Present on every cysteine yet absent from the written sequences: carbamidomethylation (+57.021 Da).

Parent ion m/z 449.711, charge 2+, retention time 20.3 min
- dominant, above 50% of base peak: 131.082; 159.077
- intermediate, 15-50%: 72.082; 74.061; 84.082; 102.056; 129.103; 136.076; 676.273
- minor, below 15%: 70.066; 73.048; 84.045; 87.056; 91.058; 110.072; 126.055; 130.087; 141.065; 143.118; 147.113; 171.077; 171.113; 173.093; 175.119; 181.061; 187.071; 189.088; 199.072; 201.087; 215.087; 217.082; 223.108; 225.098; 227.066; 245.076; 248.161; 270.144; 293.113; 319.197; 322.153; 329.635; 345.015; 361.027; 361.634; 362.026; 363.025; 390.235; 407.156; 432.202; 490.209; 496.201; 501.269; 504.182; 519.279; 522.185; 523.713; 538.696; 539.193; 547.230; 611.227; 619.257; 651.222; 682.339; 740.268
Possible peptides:
1. ESYEAATK (99%)
Calculated monoisotopic mass: 897.4080 Da | Intensity explained: 32% | Bonds covered: 6 of 7 | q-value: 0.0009 | Protein's organism: Ectocarpus siliculosus | Precursor neutral mass: 897.407 Da
Peaks accounted for:
  136.076 Imm-Y
  102.056 a1
  74.061 Imm-T
  129.103 y1-H2O
  84.082 Imm-K-NH3
  147.113 y1
  390.235 y4
  84.045 Imm-E-H2O
  519.279 y5
  130.087 y1-NH3
  199.072 b2-H2O
  248.161 y2
  319.197 y3
  501.269 y5-H2O
  217.082 b2
  189.088 a2
  682.339 y6

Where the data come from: Derived from Ectocarpus siliculosus. Histones acid-extracted from isolated nuclei, TCA-precipitated, separated on 14% SDS-PAGE; bands excised and digested with trypsin/LysC (or chymotrypsin, ArgC, elastase); nanoLC-MS/MS on Q Exactive HF-X or TripleTOF 6600, Mascot search. The sample: strain: Ec32; material: histones from isolated nuclei; extract: acid-extracted histones, SDS-PAGE gel band, protease digest. Digestion of the proteins employed trypsin. These are HCD spectra acquired on Q Exactive HF-X.